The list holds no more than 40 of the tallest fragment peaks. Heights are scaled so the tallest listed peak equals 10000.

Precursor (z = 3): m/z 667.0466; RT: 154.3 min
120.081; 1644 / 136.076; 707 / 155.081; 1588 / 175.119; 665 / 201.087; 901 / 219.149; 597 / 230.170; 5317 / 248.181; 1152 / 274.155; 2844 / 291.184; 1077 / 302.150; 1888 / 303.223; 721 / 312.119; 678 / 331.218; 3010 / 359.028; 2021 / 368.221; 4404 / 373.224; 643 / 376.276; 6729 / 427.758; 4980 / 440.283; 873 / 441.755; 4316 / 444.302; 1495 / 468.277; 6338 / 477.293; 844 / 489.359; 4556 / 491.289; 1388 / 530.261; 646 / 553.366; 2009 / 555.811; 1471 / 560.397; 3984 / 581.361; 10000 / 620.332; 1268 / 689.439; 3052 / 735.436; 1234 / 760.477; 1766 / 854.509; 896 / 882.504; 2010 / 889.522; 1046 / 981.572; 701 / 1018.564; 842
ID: (tmt)-THLPGFVEQ(deam)AEALK(tmt), probability 0.99
Mods: a TMT 6/10/11-plex tag on the N-terminus, deamidation on Q9 and a TMT 6/10/11-plex tag on K14
Elemental formula: C86[13C]8H149N19[15N]2O26
Calculated monoisotopic mass: 1998.1192 Da
Backbone bonds with an ion: 12 of 13
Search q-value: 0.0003
Source protein: Peroxiredoxin-5, mitochondrial (PRDX5, P30044)
Residues: 103-116
Taxon: Homo sapiens
Neutral mass: 1998.118 Da
Order not shown by the fragments: P4-G5
Ions assigned: 581.361 (b3+); 376.276 (y1+); 468.277 (b2+); 230.170 (cleaved tag); 489.359 (y2+); 368.221 (b5++); 441.755 (b6++); 560.397 (y3+); 689.439 (y4+); 331.218 (b1+); 882.504 (b6+); 553.366 (a3+); 302.150 (internal PGF); 760.477 (y5+); 120.081 (imm F); 155.081 (internal PG); 555.811 (b8++); 491.289 (b7++); 620.332 (b9++); 735.436 (b5+); 291.184 (b3++); 889.522 (y6+); 201.087 (internal Q(deam)A); 854.509 (a6+); 440.283 (a2+); 1018.564 (y7+); 303.223 (a1+); 981.572 (b7+); 530.261 (internal PGFVE)

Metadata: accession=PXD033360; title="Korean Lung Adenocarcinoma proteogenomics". Source organism: Homo sapiens. Sample conditions: material: lung tissue; clinical group: never-smoker lung adenocarcinoma without EGFR or ALK alteration; extract: tryptic peptides, high-pH reversed-phase fraction, global proteome; fraction: 15. Peptides were produced with trypsin as the protease. Instrument and fragmentation method: Q Exactive, HCD.